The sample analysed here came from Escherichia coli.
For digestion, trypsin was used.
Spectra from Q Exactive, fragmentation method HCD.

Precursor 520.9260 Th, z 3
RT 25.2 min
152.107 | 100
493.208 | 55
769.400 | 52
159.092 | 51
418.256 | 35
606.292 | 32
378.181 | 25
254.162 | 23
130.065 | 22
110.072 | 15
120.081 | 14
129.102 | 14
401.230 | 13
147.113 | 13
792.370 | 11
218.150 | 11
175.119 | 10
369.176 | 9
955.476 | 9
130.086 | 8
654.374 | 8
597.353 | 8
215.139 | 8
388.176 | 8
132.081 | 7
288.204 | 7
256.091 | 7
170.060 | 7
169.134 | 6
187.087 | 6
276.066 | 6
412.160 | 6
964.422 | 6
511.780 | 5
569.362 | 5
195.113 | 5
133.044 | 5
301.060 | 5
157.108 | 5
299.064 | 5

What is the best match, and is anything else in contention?
- RPFK[Crotonyl]GDWLDC[Carbamidomethyl]AK [99%]

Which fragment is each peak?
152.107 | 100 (unknown)
493.208 | 55 (y4)
769.400 | 52 (b6)
159.092 | 51 (imm W)
418.256 | 35 (unknown)
606.292 | 32 (y5)
378.181 | 25 (y3)
254.162 | 23 (b2)
130.065 | 22 (unknown)
110.072 | 15 (unknown)
120.081 | 14 (imm F)
129.102 | 14 (y1-H2O)
401.230 | 13 (b3)
147.113 | 13 (y1)
792.370 | 11 (y6)
218.150 | 11 (y2)
175.119 | 10 (unknown)
369.176 | 9 (int K[Crotonyl]GD)
955.476 | 9 (b7)
130.086 | 8 (y1-NH3)
654.374 | 8 (b5)
597.353 | 8 (b4)
215.139 | 8 (unknown)
388.176 | 8 (y6-NH3++)
132.081 | 7 (unknown)
288.204 | 7 (unknown)
256.091 | 7 (unknown)
170.060 | 7 (unknown)
169.134 | 6 (unknown)
187.087 | 6 (unknown)
276.066 | 6 (int DC[Carbamidomethyl])
412.160 | 6 (unknown)
964.422 | 6 (y8)
511.780 | 5 (unknown)
569.362 | 5 (unknown)
195.113 | 5 (unknown)
133.044 | 5 (imm C(cam))
301.060 | 5 (unknown)
157.108 | 5 (unknown)
299.064 | 5 (unknown)

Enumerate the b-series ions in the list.
b2, b3, b4, b5, b6 and b7.